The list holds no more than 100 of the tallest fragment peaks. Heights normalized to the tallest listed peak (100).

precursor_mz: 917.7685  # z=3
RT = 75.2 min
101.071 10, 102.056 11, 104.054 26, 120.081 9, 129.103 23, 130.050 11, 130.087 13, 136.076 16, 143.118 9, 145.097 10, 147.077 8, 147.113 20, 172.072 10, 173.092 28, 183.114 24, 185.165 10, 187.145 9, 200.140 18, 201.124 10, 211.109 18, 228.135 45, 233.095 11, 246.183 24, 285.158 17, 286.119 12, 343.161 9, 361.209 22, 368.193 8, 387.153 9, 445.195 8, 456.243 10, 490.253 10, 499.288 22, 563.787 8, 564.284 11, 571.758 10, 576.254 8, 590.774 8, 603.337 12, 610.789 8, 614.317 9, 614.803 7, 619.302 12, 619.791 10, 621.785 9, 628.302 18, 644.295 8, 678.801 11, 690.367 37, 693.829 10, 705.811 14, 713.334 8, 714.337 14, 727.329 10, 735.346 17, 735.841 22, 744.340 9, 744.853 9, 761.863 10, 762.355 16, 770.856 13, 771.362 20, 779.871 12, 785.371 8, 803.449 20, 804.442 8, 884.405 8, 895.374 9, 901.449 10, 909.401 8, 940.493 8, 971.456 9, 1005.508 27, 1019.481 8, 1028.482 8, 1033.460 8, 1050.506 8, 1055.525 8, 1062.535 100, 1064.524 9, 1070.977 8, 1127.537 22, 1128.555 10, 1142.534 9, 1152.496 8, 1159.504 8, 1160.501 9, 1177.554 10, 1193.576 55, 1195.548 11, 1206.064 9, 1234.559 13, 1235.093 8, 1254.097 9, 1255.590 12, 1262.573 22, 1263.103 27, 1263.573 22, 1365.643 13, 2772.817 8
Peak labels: 101.071 -> immonium Q; 102.056 -> immonium E; 104.054 -> immonium M; 129.103 -> y1-H2O; 130.087 -> y1-NH3; 145.097 -> int. TA-CO; 147.113 -> y1; 172.072 -> int. NG; 173.092 -> int. TA; 183.114 -> int. VT-H2O; 200.140 -> a2; 201.124 -> int. VT; 211.109 -> b2-NH3; 228.135 -> b2; 233.095 -> int. MT; 246.183 -> y2; 285.158 -> b3; 361.209 -> y3; 387.153 -> int. QEE; 445.195 -> int. SLED; 490.253 -> y4; 563.787 -> b12++; 564.284 -> b12++ 13C; 603.337 -> y5; 619.302 -> b13-H2O++; 619.791 -> b13-NH3++; 628.302 -> b13++; 690.367 -> y6; 693.829 -> b14++; 735.346 -> b15-H2O++; 735.841 -> b15-NH3++; 744.340 -> b15++; 770.856 -> b16-H2O++; 771.362 -> b16-NH3++; 779.871 -> b16++; 803.449 -> y7; 901.449 -> y8-NH3; 1005.508 -> y9; 1062.535 -> y10; 1193.576 -> y11; 1254.097 -> y25-NH3++; 1255.590 -> b13; 1262.573 -> y25++; 1365.643 -> y13
Proposed sequence: LNGGGGGVTRQEEMTAMGSDLSLEDVK [0.99]
Matched intensity: 59%
Backbone bonds with an ion: 16 of 26
Measured neutral mass: 2750.284 Da

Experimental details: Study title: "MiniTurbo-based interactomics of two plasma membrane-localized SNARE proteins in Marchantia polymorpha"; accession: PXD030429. Source organism: Marchantia polymorpha. Protease: trypsin. The instrument was Q Exactive, and the fragmentation method was HCD.